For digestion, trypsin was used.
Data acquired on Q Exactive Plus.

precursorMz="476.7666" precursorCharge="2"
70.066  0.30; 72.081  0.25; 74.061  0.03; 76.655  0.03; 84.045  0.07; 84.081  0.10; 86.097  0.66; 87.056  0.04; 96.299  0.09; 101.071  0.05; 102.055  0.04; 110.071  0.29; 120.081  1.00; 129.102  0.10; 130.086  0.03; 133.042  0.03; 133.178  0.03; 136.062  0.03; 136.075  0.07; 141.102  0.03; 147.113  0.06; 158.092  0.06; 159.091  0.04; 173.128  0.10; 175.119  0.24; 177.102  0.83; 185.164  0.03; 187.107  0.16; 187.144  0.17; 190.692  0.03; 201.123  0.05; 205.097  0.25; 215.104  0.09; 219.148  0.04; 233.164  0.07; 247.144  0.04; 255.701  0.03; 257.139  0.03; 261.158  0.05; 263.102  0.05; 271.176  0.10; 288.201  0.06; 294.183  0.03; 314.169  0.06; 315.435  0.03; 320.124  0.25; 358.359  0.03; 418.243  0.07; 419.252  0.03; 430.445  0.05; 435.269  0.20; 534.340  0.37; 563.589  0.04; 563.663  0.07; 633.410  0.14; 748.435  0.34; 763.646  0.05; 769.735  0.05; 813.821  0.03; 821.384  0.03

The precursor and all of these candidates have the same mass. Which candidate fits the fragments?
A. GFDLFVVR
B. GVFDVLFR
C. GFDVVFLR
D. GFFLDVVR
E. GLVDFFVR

Best fit: C

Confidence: 0.99
Identified fragments: [(72.081, "V immonium"), (86.097, "L/I immonium"), (120.081, "F immonium"), (158.092, "y1-NH3"), (175.119, "y1"), (177.102, "a2"), (187.107, "internal DV-CO"), (205.097, "b2"), (215.104, "internal DV"), (219.148, "internal VF-CO"), (233.164, "internal FL-CO"), (247.144, "internal VF"), (261.158, "internal FL"), (263.102, "internal FD"), (271.176, "y2-NH3"), (288.201, "y2"), (314.169, "internal DVV"), (320.124, "b3"), (418.243, "y3-NH3"), (435.269, "y3"), (534.340, "y4"), (633.410, "y5"), (748.435, "y6")]